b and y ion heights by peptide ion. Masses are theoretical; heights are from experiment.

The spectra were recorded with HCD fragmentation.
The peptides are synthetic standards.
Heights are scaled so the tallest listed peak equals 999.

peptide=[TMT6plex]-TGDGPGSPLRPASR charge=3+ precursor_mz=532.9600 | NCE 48
175.1190 529 (y1), 215.6241 30 (y4++), 262.1510 60 (y2), 293.6746 20 (y5++), 331.2179 110 (b1), 333.1881 80 (y3), 350.2166 310 (y6++), 388.2393 140 (b2),
398.7430 80 (y7++), 430.2408 879 (y4), 442.2591 20 (y8++), 470.7698 20 (y9++), 503.2663 959 (b3), 519.2961 70 (y10++), 547.8069 460 (y11++), 560.2878 999 (b4),
633.8311 30 (y13++), 657.3405 30 (b5), 711.8806 20 (b13++), 714.3620 200 (b6), 801.3940 90 (b7), 1011.5308 10 (b9)

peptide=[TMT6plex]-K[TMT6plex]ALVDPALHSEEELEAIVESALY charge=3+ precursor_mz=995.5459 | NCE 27
182.0812 44 (y1), 295.1652 133 (y2), 453.2344 22 (y4), 493.3260 200 (b5++), 582.2770 22 (y5), 633.9129 44 (b8++), 681.3454 44 (y6), 702.4424 22 (b9++),
875.0010 44 (b12++), 939.5223 67 (b13++), 985.6447 111 (b5), 996.0643 999 (b14++), 1060.5856 178 (b15++), 1096.1041 444 (b16++), 1152.6462 422 (b17++), 1202.1804 111 (b18++),
1266.7017 67 (b19++), 1310.2178 22 (b20++), 1345.7363 22 (b21++)

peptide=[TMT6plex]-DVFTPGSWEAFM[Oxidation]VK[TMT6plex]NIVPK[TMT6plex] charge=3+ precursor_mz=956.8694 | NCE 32
345.1971 208 (b1), 376.2757 125 (y1), 444.2656 208 (b2), 473.3285 999 (y2), 572.3969 166 (y3), 578.8945 83 (y6++), 591.3340 166 (b3), 685.4810 42 (y4),
692.3817 458 (b4), 701.9465 42 (y8++), 775.4807 83 (y9++), 799.5239 125 (y5), 933.4879 83 (b7), 1089.1133 166 (y15++), 1092.5636 83 (b15++), 1139.6371 42 (y16++),
1149.1057 83 (b16++), 1156.7819 42 (y6), 1198.6399 166 (b17++), 1248.6099 83 (b9)

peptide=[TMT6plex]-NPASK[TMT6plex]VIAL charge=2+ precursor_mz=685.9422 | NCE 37
203.1390 20 (y2), 316.2231 290 (y3), 344.2131 999 (b1), 441.2659 40 (b2), 478.8001 350 (b5++), 512.3030 90 (b3), 514.3393 310 (y8++), 528.3343 739 (b6++),
584.8763 729 (b7++), 599.3350 60 (b4), 620.3949 360 (b8++), 772.5494 30 (y5), 859.5814 70 (y6), 930.6185 20 (y7), 1027.6713 280 (y8), 1055.6614 10 (b6)

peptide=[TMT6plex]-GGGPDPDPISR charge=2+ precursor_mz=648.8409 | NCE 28
175.1190 40 (y1), 287.1917 20 (b1), 344.2131 10 (b2), 401.2346 20 (b3), 472.2878 999 (y4), 613.3143 699 (b5), 684.3675 390 (y6), 825.3940 280 (b7)

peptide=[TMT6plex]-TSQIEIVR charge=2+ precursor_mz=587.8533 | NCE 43
175.1190 999 (y1), 274.1874 58 (y2), 331.2179 96 (b1), 387.2714 135 (y3), 516.3140 38 (y4), 546.3085 250 (b3), 629.3981 38 (y5), 659.3926 154 (b4),
788.4351 288 (b5), 901.5192 58 (b6), 1000.5876 115 (b7)

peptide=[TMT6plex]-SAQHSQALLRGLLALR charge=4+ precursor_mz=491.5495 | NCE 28
175.1190 161 (y1), 288.2030 54 (y2), 317.2022 18 (b1), 327.1821 214 (b4++), 359.2401 36 (y3), 370.6981 178 (b5++), 388.2393 125 (b2), 434.7274 54 (b6++),
441.2561 18 (b10+++), 456.3111 18 (y8++), 470.2459 71 (b7++), 472.3242 54 (y4), 483.3000 214 (y13+++), 497.9579 18 (b12+++), 512.8531 71 (y9++), 516.2979 624 (b3),
526.7880 36 (b8++), 535.6526 36 (b13+++), 548.3717 303 (y10++), 559.3317 54 (b14+++), 583.3300 18 (b9++), 597.0264 18 (b15+++), 612.4009 464 (y11++), 642.4297 71 (y6),
653.3568 36 (b4), 655.9170 999 (y12++), 724.4464 125 (y13++), 802.9753 18 (b13++), 838.4939 36 (b14++)

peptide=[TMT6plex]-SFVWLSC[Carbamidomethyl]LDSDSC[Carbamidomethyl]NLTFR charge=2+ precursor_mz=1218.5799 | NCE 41
175.1190 190 (y1), 317.2022 599 (b1), 322.1874 70 (y2), 423.2350 60 (y3), 464.2707 999 (b2), 536.3191 70 (y4), 563.3391 859 (b3), 650.3621 60 (y5),
749.4184 410 (b4), 810.3927 50 (y6), 862.5024 170 (b5), 897.4247 749 (y7), 949.5345 100 (b6), 1012.4517 60 (y8), 1099.4836 450 (y9), 1109.5651 40 (b7),
1214.5106 70 (y10), 1327.5947 40 (y11), 1337.6761 50 (b9), 1487.6254 20 (y12), 1539.7351 20 (b11), 1574.6573 90 (y13), 1687.7415 50 (y14), 1873.8208 20 (y15)

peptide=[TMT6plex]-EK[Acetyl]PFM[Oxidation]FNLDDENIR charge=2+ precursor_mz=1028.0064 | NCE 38
175.1190 320 (y1), 288.2030 60 (y2), 359.2128 709 (b1), 402.2459 220 (y3), 529.3184 999 (b2), 531.2885 659 (y4), 626.3711 80 (b3), 646.3155 539 (y5),
761.3424 70 (y6), 773.4395 180 (b4), 874.4265 60 (y7), 920.4749 20 (b5), 988.4694 80 (y8), 1135.5378 80 (y9)

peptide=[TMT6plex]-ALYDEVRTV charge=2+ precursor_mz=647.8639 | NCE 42
118.0863 50 (y1), 219.1339 310 (y2), 301.2073 919 (b1), 375.2350 440 (y3), 414.2914 639 (b2), 474.3035 779 (y4), 538.8005 150 (b7++), 577.3547 230 (b3),
589.3243 30 (b8++), 603.3461 490 (y5), 692.3817 999 (b4), 718.3730 60 (y6), 821.4243 659 (b5), 881.4363 70 (y7), 920.4927 110 (b6), 994.5204 110 (y8)